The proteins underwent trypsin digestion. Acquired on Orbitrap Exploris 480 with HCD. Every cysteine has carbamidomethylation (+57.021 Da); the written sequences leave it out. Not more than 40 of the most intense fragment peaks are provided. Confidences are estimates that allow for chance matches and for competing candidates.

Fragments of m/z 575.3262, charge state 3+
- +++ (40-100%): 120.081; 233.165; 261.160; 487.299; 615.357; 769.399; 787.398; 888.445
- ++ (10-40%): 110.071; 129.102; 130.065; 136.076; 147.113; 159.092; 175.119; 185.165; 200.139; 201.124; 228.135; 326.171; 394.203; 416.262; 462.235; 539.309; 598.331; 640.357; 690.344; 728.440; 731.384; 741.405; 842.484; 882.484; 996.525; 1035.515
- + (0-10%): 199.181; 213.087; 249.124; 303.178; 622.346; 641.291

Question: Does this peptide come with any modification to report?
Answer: The answer is no.

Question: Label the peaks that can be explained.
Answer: 175.12 y1 +R | 303.18 y2 +Q | 416.26 y3 +L | 487.30 y4 +A | 615.36 y5 +Q | 728.44 y6 +L | 842.48 y7 +N | 539.31 b4 | 640.36 b5 +T | 769.40 b6 +E | 882.48 b7 +I | 996.53 b8 +N | 598.33 y5-17 | 622.35 b5-18 | 741.41 a6 | 200.14 internal IN-28 | 228.14 internal IN | 159.09 imm(W)

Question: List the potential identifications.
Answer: RPVWTEINLQALQR - high, 99%

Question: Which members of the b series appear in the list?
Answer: b4, b5, b6, b7 and b8.

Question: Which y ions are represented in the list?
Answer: y1, y2, y3, y4, y5, y6 and y7.

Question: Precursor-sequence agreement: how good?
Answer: The calculated value is m/z 575.3249, and the resulting error is +2.2 ppm.

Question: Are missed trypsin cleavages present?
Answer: The peptide contains none.